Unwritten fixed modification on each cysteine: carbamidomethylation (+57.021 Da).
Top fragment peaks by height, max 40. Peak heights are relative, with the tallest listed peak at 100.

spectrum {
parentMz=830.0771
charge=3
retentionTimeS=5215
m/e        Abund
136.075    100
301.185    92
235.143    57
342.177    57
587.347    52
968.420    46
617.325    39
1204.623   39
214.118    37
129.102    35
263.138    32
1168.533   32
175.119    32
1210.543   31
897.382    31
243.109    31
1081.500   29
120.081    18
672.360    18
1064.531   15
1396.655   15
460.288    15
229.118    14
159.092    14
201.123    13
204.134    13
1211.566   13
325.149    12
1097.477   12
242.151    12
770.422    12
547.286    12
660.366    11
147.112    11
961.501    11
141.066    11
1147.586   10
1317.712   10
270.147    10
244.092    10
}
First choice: (pyro)-QGTFHSQQALEYGTQLVGGTTPGK (90%)
Chemical formula: C109H166N30O37
Calculated monoisotopic mass: 2487.2030 Da
Precursor error: +2.6 ppm
Matched intensity: 46%
Cleavages seen: 8 of 23
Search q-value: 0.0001
Species: Felis catus
Order not fixed by the main ion series: Q1-Q8, Y12-V17, G18-T21
Fragment ions: 147.11 = y1; 204.13 = y2; 301.19 = y3; 617.33 = y7; 897.38 = b8; 968.42 = b9; 1081.50 = b10; 1210.54 = b11; 129.10 = y1-18; 141.07 = a2; 214.12 = VGG internal; 120.08 = Imm-F; 136.08 = Imm-Y

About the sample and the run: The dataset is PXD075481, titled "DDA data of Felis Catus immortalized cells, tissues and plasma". Sample organism: Felis catus. Tissue homogenized in 8 M urea, reduced (TCEP), alkylated (iodoacetamide), trypsin digested, C18 cleaned; nanoLC DDA on Q Exactive HF, mostly 4 h gradients, three replicate runs per tissue. Sample details: material: brain tissue; health: healthy. Proteolysis was carried out with trypsin. For these measurements the instrument was Q Exactive HF and fragmentation was done by HCD.